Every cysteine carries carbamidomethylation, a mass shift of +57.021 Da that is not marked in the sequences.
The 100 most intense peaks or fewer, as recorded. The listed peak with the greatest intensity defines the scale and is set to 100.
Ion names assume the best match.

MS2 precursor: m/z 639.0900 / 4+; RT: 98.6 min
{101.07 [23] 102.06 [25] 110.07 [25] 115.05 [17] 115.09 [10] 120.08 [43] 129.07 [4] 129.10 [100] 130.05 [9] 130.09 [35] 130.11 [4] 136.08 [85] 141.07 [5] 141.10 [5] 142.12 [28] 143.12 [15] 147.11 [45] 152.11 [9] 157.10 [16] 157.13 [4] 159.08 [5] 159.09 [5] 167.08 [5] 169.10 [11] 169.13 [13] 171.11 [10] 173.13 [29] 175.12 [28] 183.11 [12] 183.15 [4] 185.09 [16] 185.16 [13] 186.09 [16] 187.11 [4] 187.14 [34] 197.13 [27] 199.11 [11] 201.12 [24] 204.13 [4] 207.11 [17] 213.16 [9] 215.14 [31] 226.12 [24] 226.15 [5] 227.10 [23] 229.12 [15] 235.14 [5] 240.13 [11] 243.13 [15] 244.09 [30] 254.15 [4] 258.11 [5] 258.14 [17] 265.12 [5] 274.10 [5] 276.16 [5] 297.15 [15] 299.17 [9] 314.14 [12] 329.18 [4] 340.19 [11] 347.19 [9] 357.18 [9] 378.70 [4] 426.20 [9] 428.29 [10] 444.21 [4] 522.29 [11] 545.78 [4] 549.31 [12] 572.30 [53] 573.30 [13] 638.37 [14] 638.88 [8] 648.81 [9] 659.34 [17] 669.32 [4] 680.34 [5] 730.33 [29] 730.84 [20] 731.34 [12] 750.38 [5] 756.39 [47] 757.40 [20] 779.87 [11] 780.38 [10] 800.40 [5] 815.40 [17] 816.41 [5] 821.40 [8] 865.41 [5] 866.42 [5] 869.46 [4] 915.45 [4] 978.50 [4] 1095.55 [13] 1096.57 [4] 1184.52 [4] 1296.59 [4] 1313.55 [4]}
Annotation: y1 at 147.11; y2 at 276.16; y3 at 347.19; y5 at 572.30; y6 at 659.34; y7 at 756.39; y7(2+) at 378.70; y8 at 869.46; y10 at 1095.55; b2 at 215.14; y1-H2O at 129.10; y1-NH3 at 130.09; y2-H2O at 258.14; y3-H2O at 329.18; b2-H2O at 197.13; a2 at 187.14; int PQA at 297.15; int SPE at 314.14; int PEL at 340.19; int PQAE at 426.20; immonium Q at 101.07; immonium E at 102.06; y1-H2O+i at 130.11; y7+i at 757.40
Peptide candidates:
1) ITVEDSDKQLLKSPELPSPQAEK with an M+1 precursor, probability 60%
2) ITVEDSDKQ[Deamidated]LLKSPELPSPQAEK, probability 30%
Protein match: Mitochondrial disaggregase (CLPB, Q9H078)
Residues: 651-673
Species: Homo sapiens
Neutral mass: 2552.331 Da (M+1 peak)

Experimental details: The sample analysed here came from Homo sapiens. Interleukin 1-beta stimulated fibroblasts fractionated into nuclear proteins; bottom-up digestion, data-dependent LC-MS/MS on a Q Exactive Orbitrap, MaxQuant label-free quantification. Recorded for this sample: material: fibroblast cells; treatment: interleukin 1-beta; extract: nuclear protein fraction; method: data-dependent LC-MS/MS, Q Exactive, label-free. The protease here was trypsin. Fragmentation | HCD.